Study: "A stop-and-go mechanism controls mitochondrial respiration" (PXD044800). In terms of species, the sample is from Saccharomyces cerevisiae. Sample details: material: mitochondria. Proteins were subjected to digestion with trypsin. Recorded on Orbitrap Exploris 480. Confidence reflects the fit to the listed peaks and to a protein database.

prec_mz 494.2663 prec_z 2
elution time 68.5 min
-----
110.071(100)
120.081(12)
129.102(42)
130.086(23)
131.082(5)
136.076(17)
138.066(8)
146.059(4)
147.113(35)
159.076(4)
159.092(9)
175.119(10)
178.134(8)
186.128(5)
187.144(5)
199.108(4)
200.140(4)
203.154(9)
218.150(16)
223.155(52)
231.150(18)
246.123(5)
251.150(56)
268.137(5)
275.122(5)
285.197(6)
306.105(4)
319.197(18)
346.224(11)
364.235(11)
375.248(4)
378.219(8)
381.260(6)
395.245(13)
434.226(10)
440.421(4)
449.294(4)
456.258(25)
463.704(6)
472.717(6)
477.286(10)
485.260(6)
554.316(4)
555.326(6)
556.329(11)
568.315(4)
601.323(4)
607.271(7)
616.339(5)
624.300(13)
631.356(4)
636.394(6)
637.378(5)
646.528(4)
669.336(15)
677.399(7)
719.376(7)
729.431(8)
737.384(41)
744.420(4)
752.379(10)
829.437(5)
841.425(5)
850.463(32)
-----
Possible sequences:
- HLIW[+3.9949]DTAK 0.90
Modified residues: oxidation to kynurenine on W4
Formula: C45H70N12O13
Mass error: -0.5 ppm
Cleavages seen: 7 of 7
Protein match: Succinate dehydrogenase [ubiquinone] cytochrome b subunit, mitochondrial (SDH3, P33421)
Position in protein: 163-170
Species: Saccharomyces cerevisiae
Order not shown by the fragments: none
Annotated peaks:
110.071,imm. H
129.102,y1-H2O
130.086,y1-NH3
147.113,y1
159.092,imm. W
200.140,y2-H2O
218.150,y2
223.155,a2
251.150,b2
319.197,y3
346.224,b3-H2O
364.235,b3
434.226,y4
485.260,prec-H2O 2+
554.316,b4
607.271,y5-NH3
624.300,y5
669.336,b5
719.376,y6-H2O
737.384,y6
752.379,b6-H2O
841.425,b7
850.463,y7